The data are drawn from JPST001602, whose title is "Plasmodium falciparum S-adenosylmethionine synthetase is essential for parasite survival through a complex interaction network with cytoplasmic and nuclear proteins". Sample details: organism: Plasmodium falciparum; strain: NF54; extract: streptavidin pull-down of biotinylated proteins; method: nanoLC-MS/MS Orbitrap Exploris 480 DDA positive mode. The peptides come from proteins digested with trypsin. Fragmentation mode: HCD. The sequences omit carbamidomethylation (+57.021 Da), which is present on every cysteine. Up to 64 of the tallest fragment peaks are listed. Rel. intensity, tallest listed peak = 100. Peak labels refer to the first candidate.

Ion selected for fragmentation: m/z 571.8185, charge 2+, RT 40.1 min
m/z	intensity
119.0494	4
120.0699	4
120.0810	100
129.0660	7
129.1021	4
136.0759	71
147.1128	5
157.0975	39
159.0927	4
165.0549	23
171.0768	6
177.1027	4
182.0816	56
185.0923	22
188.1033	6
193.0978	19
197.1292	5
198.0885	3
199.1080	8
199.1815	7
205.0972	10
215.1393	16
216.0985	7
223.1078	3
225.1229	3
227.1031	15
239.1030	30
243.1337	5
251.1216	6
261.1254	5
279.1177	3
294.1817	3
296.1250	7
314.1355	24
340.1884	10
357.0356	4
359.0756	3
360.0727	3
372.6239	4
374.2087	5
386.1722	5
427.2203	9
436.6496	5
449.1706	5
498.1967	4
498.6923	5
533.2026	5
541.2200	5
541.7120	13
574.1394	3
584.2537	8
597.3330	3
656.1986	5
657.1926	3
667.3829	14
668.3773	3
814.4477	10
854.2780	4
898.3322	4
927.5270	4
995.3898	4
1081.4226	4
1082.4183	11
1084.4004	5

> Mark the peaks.
y1 = 147.1128, y2 = 294.1817, y5 = 667.3829, y6 = 814.4477, y7 = 927.5270, b2 = 216.0985, y1-H2O = 129.1021, b2-H2O = 198.0885, a2 = 188.1033, PYL internal = 374.2087, imm. F = 120.0810, imm. Y = 136.0759

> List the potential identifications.
NTLFPYLFK
Posterior probability: 0.98

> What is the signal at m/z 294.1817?
m/z 294.1817 is due to y2, that is, the last 2 residues (FK), charge 1+.